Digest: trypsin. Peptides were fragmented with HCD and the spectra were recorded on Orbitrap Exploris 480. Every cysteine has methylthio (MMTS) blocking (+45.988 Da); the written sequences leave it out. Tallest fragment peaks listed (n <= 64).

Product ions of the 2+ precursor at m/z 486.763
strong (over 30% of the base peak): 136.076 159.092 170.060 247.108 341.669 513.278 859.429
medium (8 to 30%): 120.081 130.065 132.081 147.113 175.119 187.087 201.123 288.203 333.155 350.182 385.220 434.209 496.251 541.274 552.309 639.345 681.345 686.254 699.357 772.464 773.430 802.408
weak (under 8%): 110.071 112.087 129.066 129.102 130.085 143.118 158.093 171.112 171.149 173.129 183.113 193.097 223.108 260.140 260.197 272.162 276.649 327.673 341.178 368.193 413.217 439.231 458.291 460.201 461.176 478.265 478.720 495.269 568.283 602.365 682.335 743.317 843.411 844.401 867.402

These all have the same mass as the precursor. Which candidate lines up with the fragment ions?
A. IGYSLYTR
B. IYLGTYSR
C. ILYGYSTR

A (IGYSLYTR).

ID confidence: 99%
Assignments:
- imm. R-17, 112.09
- imm. Y, 136.08
- a_2, 143.12
- y_1-17, 158.09
- b_2, 171.11
- y_1, 175.12
- y_3, 439.23
- y_4, 552.31
- y_5, 639.35
- y_6, 802.41
- y_7, 859.43